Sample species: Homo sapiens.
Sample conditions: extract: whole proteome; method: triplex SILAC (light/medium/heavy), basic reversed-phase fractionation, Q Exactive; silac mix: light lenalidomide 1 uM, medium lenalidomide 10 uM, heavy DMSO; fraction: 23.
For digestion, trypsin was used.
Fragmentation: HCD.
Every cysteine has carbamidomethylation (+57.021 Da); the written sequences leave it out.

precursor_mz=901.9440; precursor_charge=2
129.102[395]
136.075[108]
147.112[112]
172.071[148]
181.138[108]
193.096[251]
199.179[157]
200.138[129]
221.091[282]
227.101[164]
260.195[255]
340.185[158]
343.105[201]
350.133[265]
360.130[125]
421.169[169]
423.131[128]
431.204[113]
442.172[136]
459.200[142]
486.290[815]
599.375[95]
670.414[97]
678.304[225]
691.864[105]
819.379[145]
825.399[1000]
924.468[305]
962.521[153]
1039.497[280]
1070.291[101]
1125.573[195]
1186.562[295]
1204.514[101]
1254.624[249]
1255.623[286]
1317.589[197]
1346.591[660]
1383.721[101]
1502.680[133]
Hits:
* GYEAKEYYEALPELK (99%)
Modified residues: none | Molecular formula: C84H123N17O27 | Theoretical neutral mass: 1801.8774 Da | Precursor mass error: -2.2 ppm | Share of listed intensity explained: 53% | Bond coverage: 11 of 14 | Protein match: Glycogen phosphorylase, liver form (PYGL, P06737) | Location: 726-740 | Measured neutral mass: 1801.873 Da | Order taken from the database: G1-Y2, Y8-E9, P12-E13
Peak annotations: y1-H2O = 129.10, Y immonium = 136.08, y1 = 147.11, a2 = 193.10, int(AK) = 200.14, b2 = 221.09, int(PE) = 227.10, y2 = 260.20, int(LPE) = 340.19, b3 = 350.13, b4 = 421.17, y4 = 486.29, y5 = 599.38, y6 = 670.41, b6 = 678.30, y11++ = 691.86, y8 = 962.52, y9 = 1125.57, b10 = 1204.51, y10 = 1254.62, y10 iso1 = 1255.62, b11 = 1317.59